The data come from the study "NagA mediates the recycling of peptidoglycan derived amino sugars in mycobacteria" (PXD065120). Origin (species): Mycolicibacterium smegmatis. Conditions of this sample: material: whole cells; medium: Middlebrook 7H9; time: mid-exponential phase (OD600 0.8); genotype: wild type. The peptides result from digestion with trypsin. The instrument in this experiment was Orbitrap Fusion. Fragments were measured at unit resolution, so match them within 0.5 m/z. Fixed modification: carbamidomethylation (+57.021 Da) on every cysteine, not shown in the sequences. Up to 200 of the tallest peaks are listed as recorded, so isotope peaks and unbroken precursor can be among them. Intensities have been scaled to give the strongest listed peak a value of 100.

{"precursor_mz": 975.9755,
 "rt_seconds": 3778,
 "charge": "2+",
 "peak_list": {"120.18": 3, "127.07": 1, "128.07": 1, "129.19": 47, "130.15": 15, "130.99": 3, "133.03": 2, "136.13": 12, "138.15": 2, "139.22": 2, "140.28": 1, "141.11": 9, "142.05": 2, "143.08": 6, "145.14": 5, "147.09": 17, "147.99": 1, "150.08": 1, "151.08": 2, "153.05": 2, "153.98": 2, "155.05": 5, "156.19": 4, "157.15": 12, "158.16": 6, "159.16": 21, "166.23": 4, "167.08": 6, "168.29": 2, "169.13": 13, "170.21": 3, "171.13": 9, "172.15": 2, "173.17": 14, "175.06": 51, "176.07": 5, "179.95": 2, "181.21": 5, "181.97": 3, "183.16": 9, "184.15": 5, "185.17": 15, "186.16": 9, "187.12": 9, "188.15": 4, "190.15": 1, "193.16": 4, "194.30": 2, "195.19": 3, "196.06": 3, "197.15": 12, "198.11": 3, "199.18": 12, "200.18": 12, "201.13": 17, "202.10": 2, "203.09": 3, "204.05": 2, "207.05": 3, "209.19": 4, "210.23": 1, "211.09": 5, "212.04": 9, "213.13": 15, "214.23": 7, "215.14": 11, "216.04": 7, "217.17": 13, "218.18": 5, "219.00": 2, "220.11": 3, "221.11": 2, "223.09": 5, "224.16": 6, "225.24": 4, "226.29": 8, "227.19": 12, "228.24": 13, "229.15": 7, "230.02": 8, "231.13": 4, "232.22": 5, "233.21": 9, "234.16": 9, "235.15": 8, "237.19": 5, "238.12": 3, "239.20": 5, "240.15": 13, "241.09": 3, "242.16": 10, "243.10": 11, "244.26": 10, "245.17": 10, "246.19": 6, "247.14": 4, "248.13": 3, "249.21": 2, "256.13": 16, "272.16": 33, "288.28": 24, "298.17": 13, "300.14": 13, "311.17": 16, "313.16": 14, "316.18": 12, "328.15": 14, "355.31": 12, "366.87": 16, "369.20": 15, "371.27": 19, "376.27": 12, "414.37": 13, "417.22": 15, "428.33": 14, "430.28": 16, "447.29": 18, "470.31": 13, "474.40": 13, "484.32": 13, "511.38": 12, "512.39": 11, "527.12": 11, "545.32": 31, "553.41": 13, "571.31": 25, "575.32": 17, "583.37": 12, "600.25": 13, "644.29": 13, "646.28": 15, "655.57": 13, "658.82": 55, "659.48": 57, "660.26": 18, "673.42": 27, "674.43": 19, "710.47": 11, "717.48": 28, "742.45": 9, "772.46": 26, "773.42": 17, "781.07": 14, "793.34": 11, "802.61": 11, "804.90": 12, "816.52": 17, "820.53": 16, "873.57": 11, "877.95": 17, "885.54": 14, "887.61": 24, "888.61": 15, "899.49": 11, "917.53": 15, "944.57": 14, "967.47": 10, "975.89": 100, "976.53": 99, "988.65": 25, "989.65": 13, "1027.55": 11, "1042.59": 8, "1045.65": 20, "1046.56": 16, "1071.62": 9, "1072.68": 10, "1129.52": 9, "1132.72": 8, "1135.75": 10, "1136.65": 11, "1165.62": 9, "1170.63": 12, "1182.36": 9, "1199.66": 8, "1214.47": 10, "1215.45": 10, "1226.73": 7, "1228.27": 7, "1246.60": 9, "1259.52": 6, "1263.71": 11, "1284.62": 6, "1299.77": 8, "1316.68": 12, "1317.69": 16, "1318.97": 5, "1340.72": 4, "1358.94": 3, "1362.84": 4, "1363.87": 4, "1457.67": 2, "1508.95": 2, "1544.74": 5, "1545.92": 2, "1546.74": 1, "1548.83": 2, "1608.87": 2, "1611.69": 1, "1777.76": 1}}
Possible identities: {"TATDEAVQM(+15.99)ATVAAQAAASK": "99%"}
Share of listed intensity explained: 16%
Backbone bonds with an ion: 12 of 19
Species: Mycolicibacterium smegmatis
Order taken from the database: T1-A2, T3-A6, Q8-M9, A17-S19
Assignments: 147.09 y1 | 376.27 y4 | 447.29 y5 | 575.32 y6 | 646.28 y7 | 717.48 y8 | 816.52 y9 | 917.53 y10 | 988.65 y11 | 1263.71 y13 | 1362.84 y14 | 173.17 b2 | 129.19 y1-H2O | 217.17 y2-NH3 | 430.28 y5-NH3 | 155.05 b2-H2O | 256.13 b3-H2O | 371.27 b4-H2O | 571.31 b6-H2O | 145.14 a2 | 989.65 y11 iso1 | 1363.87 y14 iso1